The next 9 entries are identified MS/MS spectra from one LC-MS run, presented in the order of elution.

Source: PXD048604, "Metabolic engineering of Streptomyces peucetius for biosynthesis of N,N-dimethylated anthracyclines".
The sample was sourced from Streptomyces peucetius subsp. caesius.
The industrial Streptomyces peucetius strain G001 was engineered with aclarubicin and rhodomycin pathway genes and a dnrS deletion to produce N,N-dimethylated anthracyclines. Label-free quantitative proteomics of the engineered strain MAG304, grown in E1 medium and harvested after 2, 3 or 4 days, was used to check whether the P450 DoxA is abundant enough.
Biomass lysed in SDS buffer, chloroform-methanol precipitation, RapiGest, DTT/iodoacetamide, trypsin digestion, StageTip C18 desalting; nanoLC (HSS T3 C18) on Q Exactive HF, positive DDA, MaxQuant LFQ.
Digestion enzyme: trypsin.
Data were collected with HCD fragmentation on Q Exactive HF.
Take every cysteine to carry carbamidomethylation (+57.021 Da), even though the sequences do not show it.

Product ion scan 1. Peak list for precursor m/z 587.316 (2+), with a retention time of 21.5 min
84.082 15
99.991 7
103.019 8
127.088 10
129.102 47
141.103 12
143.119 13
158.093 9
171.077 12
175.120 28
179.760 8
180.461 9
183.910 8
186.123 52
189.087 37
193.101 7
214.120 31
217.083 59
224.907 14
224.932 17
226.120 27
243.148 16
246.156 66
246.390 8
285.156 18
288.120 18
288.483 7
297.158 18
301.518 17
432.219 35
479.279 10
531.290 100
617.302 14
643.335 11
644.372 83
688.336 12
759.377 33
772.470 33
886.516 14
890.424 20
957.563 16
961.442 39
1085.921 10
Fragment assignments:
y5: 531.290
y6: 644.372
y2: 246.156
b2: 217.083
a2: 189.087
y4: 432.219
y7: 772.470
y1: 175.120
b3: 288.120
y9: 957.563
internal-NK: 243.148
imm. K-NH3: 84.082
y8: 886.516
b6: 643.335
y9(2+): 479.279
y1-NH3: 158.093
Candidate peptides: {"SEANKIVGEAR": "99%"}
Elemental formula: C48H84N16O18
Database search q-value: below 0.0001
Precursor neutral mass: 1172.617 Da

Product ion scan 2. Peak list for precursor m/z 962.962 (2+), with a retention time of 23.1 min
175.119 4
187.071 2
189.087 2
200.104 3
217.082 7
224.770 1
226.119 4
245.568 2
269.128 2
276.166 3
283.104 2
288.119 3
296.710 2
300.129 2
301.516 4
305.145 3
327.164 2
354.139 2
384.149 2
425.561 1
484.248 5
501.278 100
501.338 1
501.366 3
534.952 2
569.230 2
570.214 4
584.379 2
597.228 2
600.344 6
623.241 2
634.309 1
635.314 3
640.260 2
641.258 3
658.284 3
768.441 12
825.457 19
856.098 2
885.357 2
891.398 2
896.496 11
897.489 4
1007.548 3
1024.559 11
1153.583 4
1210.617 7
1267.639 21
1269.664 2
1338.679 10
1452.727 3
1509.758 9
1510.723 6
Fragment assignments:
y4: 501.278
y13: 1267.639
y8: 825.457
y7: 768.441
y9: 896.496
y10: 1024.559
y14: 1338.679
y16: 1509.758
y12: 1210.617
b2: 217.082
y5: 600.344
y4-NH3: 484.248
b6-NH3: 570.214
y1: 175.119
y11: 1153.583
internal-PQ: 226.119
b7-NH3: 641.258
b3: 288.119
internal-AQ: 200.104
b7: 658.284
y15: 1452.727
y2: 276.166
internal-DA: 187.071
internal-QGN: 300.129
b7-H2O: 640.260
a2: 189.087
b6-H2O: 569.230
internal-PQT: 327.164
Candidate peptides: {"TDAQGNAGGEQAGPAVPQTR": "99%"}
Elemental formula: C77H125N27O31
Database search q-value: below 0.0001
Precursor neutral mass: 1923.909 Da

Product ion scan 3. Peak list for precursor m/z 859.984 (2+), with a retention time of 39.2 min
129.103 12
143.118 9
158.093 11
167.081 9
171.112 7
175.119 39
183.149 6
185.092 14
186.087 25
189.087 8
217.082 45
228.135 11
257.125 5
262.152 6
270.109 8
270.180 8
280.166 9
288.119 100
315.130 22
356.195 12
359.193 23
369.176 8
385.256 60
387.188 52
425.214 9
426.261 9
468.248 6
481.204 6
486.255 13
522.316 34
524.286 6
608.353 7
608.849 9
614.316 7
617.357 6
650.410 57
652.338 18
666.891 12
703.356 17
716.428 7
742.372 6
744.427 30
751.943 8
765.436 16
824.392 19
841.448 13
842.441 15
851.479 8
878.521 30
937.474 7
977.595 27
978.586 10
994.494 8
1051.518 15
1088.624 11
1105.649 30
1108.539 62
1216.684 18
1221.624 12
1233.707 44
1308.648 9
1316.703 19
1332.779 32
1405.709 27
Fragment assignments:
b3: 288.119
y3: 385.256
y5: 650.410
b4: 387.188
b2: 217.082
y10: 1233.707
y1: 175.119
y4: 522.316
y11: 1332.779
y9: 1105.649
y7: 878.521
y8: 977.595
a4: 359.193
b12-H2O: 1316.703
y10-NH3: 1216.684
y6: 765.436
b5: 486.255
b8: 841.448
y11(2+): 666.891
internal-VQQ: 356.195
y1-NH3: 158.093
internal-VQ: 228.135
y9-NH3: 1088.624
internal-AV-CO: 143.118
y10-NH3(2+): 608.849
y13(2+): 751.943
internal-AVV: 270.180
b3-H2O: 270.109
a2: 189.087
b4-H2O: 369.176
y10-H2O(2+): 608.353
internal-AV: 171.112
y12(2+): 716.428
b6: 614.316
b7: 742.372
y10(2+): 617.357
b5-H2O: 468.248
internal-QQ: 257.125
Candidate peptides: {"SEAVVQQVLDKHPIR": "99%"}
Elemental formula: C75H127N23O23
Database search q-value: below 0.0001
Precursor neutral mass: 1717.953 Da

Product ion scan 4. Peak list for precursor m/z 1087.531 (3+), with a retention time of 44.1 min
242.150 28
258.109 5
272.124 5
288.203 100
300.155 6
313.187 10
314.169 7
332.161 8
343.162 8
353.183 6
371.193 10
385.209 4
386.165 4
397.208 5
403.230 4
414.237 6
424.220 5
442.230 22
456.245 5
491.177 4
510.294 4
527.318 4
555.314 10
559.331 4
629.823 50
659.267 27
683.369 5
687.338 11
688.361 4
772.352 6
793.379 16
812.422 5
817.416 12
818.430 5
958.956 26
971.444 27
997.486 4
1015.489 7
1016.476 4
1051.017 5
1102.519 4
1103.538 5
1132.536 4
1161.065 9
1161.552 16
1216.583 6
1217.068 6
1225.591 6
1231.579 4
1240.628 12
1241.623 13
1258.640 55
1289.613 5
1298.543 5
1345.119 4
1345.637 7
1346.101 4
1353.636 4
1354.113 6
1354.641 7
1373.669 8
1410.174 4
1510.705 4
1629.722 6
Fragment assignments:
y2: 288.203
y10: 1258.640
y10(2+): 629.823
b3: 242.150
internal-PAYPDD: 659.267
y16(2+): 958.956
b5: 442.230
y13(2+): 793.379
y10-NH3: 1241.623
y10-H2O: 1240.628
y6: 817.416
y11(2+): 687.338
internal-ELQ: 371.193
b6: 555.314
b4: 313.187
y20(2+): 1161.065
internal-PAY: 332.161
y11: 1373.669
y17(2+): 1015.489
internal-AEL: 314.169
internal-ELQ-H2O: 353.183
y21-NH3(2+): 1216.583
a5: 414.237
internal-VAE: 300.155
y22(2+): 1289.613
y18(2+): 1051.017
b5-H2O: 424.220
b8: 812.422
b7: 683.369
internal-QE: 258.109
y23-NH3(2+): 1345.119
a6: 527.318
y23(2+): 1353.636
y24(2+): 1410.174
y8-NH3: 1016.476
internal-YPDD: 491.177
y4: 559.331
y19(2+): 1132.536
internal-QEQ: 386.165
b12: 1231.579
y3: 403.230
b10: 997.486
Candidate peptides: {"AAVAELQEQGYALPAYPDDPKTDEERDIR": "99%"}
Elemental formula: C141H218N38O51
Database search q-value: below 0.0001
Precursor neutral mass: 3259.571 Da

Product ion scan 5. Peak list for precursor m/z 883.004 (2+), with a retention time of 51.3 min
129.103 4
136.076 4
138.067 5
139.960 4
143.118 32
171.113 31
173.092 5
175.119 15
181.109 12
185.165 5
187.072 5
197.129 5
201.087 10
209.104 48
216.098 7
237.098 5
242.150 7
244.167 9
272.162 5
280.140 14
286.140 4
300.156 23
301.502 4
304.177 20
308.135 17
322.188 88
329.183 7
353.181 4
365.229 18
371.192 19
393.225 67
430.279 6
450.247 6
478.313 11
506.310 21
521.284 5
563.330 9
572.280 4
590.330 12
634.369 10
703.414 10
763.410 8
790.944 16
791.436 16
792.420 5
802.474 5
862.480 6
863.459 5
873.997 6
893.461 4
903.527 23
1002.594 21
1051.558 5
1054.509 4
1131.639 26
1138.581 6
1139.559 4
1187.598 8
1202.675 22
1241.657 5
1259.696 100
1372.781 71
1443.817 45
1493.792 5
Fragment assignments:
y12: 1259.696
b3: 322.188
y13: 1372.781
b4: 393.225
internal-AH: 209.104
y14: 1443.817
internal-LG-CO: 143.118
internal-LG: 171.113
y10: 1131.639
internal-AEV: 300.156
y8: 903.527
y11: 1202.675
b5: 506.310
y9: 1002.594
b3-H2O: 304.177
internal-LGAE: 371.192
a4: 365.229
y15(2+): 790.944
y1: 175.119
internal-AHA: 280.140
internal-AH-CO: 181.109
y5: 590.330
a5: 478.313
y6: 703.414
b7: 634.369
internal-AE: 201.087
b6: 563.330
b8: 763.410
internal-SQ: 216.098
internal-LSQ: 329.183
internal-ALG: 242.150
b9: 862.480
precursor-H2O(2+): 873.997
y7: 802.474
internal-AE-CO: 173.092
Candidate peptides: {"IAHALGAEVTVLSQSLR": "99%"}
Elemental formula: C77H133N23O24
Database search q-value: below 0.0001
Precursor neutral mass: 1763.993 Da

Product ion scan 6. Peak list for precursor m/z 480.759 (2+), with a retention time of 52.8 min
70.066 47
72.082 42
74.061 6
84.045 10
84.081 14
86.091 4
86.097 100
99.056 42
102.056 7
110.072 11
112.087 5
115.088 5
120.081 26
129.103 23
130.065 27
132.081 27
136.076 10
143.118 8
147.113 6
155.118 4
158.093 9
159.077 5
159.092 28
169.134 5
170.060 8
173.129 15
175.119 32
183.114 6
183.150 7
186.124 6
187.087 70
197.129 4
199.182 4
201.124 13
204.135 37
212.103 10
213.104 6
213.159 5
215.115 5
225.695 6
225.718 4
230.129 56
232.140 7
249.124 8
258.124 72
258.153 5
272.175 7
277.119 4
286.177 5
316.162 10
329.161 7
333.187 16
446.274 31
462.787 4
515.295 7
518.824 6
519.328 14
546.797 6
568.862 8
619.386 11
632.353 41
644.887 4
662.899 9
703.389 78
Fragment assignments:
imm. L/I: 86.097
y6: 703.389
b2: 258.124
a2: 230.129
y5: 632.353
y1: 175.119
y4: 446.274
imm. W: 159.092
y3: 333.187
y3-NH3: 316.162
y1-NH3: 158.093
b3: 329.161
y2: 232.140
imm. T: 74.061
y2-NH3: 215.115
internal-TG: 159.077
imm. R-NH3: 112.087
Candidate peptides: {"AWAWLTGR": "99%"}
Elemental formula: C46H65N13O10
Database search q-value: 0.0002
Precursor neutral mass: 959.503 Da

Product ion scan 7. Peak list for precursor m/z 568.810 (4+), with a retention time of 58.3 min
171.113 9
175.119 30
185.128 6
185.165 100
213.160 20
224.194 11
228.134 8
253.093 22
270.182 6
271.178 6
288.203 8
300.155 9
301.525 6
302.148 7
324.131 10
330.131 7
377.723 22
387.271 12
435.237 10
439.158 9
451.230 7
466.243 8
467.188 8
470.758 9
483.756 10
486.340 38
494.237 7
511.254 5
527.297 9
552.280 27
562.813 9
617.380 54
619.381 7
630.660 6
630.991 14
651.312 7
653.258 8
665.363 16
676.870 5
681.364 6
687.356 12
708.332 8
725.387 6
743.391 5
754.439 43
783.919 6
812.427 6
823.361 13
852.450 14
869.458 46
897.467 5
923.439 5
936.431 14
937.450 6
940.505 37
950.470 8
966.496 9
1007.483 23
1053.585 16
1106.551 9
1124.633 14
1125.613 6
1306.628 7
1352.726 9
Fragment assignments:
a2: 185.165
y5: 617.380
y7: 869.458
y6: 754.439
y4: 486.340
y8: 940.505
y1: 175.119
internal-HD: 253.093
y6(2+): 377.723
b2: 213.160
y9: 1053.585
y10: 1124.633
y15(2+): 852.450
y3: 387.271
y19(3+): 687.356
internal-GEH: 324.131
y7(2+): 435.237
internal-GI: 171.113
internal-IGE: 300.155
y8(2+): 470.758
y10(2+): 562.813
internal-GEHD: 439.158
y9(2+): 527.297
y12: 1352.726
internal-HDVD: 467.188
internal-GIG: 228.134
y2: 288.203
internal-DVD: 330.131
b3: 270.182
y17(3+): 630.660
y14(2+): 783.919
y2-NH3: 271.178
internal-LA: 185.128
y12(2+): 676.870
Candidate peptides: {"IVGIGEHDVDLALADHMVVLR": "99%"}
Elemental formula: C100H166N28O30S
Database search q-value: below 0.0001
Precursor neutral mass: 2271.211 Da

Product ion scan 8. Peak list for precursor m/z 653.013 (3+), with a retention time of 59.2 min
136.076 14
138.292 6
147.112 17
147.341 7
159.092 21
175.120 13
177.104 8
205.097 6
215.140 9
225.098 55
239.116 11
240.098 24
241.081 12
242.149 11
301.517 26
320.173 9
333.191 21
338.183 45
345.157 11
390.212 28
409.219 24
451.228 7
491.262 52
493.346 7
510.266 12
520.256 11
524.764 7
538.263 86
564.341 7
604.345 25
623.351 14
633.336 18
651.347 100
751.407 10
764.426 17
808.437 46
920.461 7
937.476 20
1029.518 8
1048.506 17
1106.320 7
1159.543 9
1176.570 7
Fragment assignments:
b6: 651.347
b5: 538.263
b2: 225.098
y4: 491.262
y7: 808.437
b3: 338.183
y3: 390.212
y5: 604.345
b4: 409.219
imm. W: 159.092
y2: 333.191
y8: 937.476
b6-H2O: 633.336
y9-NH3: 1048.506
y1: 147.112
b7: 764.426
a6: 623.351
a5: 510.266
internal-TGW: 345.157
internal-LQ: 242.149
b5-H2O: 520.256
y6: 751.407
internal-IT: 215.140
b3-H2O: 320.173
internal-GF-CO: 177.104
y8-NH3: 920.461
y10-NH3: 1176.570
internal-HIAE: 451.228
y9-NH3(2+): 524.764
internal-GF: 205.097
Candidate peptides: {"SHIAEILQQEGFITGWK": "99%"}
Elemental formula: C90H137N23O26
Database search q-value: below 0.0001
Precursor neutral mass: 1956.017 Da

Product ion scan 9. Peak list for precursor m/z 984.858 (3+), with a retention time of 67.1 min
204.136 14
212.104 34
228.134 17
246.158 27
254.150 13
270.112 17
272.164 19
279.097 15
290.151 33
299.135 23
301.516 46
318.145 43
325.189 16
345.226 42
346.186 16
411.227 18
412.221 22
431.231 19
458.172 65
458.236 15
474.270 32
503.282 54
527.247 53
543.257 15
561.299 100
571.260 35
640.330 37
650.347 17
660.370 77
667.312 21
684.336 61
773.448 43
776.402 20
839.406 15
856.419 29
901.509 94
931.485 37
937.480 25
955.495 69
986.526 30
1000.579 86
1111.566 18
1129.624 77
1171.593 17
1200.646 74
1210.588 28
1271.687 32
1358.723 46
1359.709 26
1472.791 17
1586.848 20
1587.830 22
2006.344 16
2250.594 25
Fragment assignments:
y5: 561.299
y8: 901.509
y9: 1000.579
y10: 1129.624
y6: 660.370
y11: 1200.646
b9: 955.495
internal-PNMD: 458.172
internal-PNMDLL: 684.336
internal-PSNID: 527.247
y13: 1358.723
y7: 773.448
y3: 345.226
internal-PSNIDL: 640.330
internal-PNMDL: 571.260
internal-PN: 212.104
y12: 1271.687
y4: 474.270
y2: 246.158
b9-H2O: 937.480
internal-PSN: 299.135
internal-LPSN: 412.221
y15: 1586.848
b3: 272.164
internal-NI: 228.134
b3-H2O: 254.150
Candidate peptides: {"TAVPNMDLLPSNIDLSAAEVQLVSEVAR": "99%"}
Elemental formula: C127H214N34O44S
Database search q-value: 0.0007
Precursor neutral mass: 2951.552 Da